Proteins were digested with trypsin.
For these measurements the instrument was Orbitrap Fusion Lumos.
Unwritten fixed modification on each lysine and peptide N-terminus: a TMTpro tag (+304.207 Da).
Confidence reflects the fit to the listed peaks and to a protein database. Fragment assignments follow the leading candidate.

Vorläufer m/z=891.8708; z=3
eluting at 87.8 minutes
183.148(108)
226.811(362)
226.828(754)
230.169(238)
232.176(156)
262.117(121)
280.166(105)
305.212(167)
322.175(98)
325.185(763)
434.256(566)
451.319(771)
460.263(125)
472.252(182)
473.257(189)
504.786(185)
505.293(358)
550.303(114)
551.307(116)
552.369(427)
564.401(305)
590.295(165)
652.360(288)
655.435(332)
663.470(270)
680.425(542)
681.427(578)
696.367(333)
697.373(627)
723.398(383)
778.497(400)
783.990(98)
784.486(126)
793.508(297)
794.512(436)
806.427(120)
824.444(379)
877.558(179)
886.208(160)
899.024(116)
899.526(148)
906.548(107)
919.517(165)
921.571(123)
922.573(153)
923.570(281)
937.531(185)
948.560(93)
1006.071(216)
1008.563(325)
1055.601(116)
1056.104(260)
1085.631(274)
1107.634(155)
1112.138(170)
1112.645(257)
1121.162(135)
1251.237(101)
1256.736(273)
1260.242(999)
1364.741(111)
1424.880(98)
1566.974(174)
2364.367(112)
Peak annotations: y1 +K = 451.32; y2 +L = 564.40; y3 +V = 663.47; y4 +D = 778.50; y5 +V = 877.56; y6++ +K = 655.44; y7 +D = 1424.88; y9 +AA = 1566.97; y9++ = 783.99; b1 +E = 434.26; b2 +A = 505.29; b3 +F = 652.36; b4 +A = 723.40; b5 +T = 824.44; b6 +I = 937.53; b7 +A = 1008.56; b8 +V = 1107.63; b11 +AAD = 1364.74; b12++ +K = 899.02; b13++ +V = 948.56; b14++ +D = 1006.07; b15++ +V = 1055.60; b16++ +L = 1112.14; b5-H2O = 806.43; b6-H2O = 919.52; intact tag = 305.21; y9++ iso1 = 784.49; b12++ iso1 = 899.53; b15++ iso1 = 1056.10; b16++ iso1 = 1112.65
Best match: EAFATIAVAADKVDVLK
Est. probability: 0.99
PTMs: only the fixed ones | Molecular formula: C104[13C]21H208N22[15N]6O34 | Precursor mass error: -1.1 ppm | Intensity explained: 43% | Cleavages seen: 15 of 16 | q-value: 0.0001 | Precursor neutral mass: 2672.591 Da | Order taken from the database: none